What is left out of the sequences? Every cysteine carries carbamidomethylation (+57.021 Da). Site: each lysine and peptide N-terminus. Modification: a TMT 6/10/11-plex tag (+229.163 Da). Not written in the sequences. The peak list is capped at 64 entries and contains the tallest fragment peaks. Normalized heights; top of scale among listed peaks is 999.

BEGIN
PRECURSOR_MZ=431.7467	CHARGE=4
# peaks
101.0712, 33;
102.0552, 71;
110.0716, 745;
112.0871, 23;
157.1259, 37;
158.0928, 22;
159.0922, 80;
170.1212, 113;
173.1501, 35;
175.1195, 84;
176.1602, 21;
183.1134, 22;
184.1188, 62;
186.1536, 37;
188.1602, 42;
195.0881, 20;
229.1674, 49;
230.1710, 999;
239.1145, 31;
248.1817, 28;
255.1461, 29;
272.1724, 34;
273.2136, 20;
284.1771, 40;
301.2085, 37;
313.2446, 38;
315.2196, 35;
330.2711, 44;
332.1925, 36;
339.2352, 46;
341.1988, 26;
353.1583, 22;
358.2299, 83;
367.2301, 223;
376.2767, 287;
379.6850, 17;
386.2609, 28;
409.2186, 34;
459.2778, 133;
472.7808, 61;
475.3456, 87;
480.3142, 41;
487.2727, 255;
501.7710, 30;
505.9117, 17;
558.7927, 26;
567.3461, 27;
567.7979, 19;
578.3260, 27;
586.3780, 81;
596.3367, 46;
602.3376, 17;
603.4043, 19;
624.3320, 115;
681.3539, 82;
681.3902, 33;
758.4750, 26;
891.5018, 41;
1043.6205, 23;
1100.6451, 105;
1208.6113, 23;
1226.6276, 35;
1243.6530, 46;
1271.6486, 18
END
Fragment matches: cleaved tag at 230.1710; immonium H at 110.0716; b(3) at 487.2727; a(3) at 459.2778; b(4) at 624.3320; y(7) at 1100.6451; y(1) at 175.1195; b(2) at 358.2299; b(5) at 681.3539; immonium W at 159.0922; immonium E at 102.0552; y(5) 2+ at 472.7808; a(4) at 596.3367; b(1) at 301.2085; y(3) 2+ at 315.2196; y(2) at 272.1724; y(2)-NH3 at 255.1461; y(4) at 758.4750; immonium R-NH3 at 112.0871; y(6) at 1043.6205; y(1)-NH3 at 158.0928; a(1) at 273.2136
Rank 1: AGEHGVWEKPR (prob. 0.99)
Monoisotopic mass: 1722.9571 Da | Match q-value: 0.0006 | Taxon: Homo sapiens | Neutral mass: 1722.958 Da | Residues whose order the peaks leave open: none

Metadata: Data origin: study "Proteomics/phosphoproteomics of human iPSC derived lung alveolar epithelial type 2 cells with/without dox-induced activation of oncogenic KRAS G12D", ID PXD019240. The sample under study is from Homo sapiens. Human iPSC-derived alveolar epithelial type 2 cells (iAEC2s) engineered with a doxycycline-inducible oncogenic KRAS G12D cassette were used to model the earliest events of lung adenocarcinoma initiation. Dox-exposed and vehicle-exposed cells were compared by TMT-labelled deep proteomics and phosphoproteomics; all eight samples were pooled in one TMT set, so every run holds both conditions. Recorded for this sample: strain: iPSC line with NKX2-1 GFP and SFTPC tdTomato reporters; material: iPSC-derived alveolar epithelial type 2 cells; genotype: doxycycline-inducible KRAS G12D in AAVS1; extract: whole proteome; tmt mix: doxycycline vs vehicle. Digested with trypsin. Spectra were acquired on Q Exactive HF-X. Note that fragments of known charge are reported as if singly charged.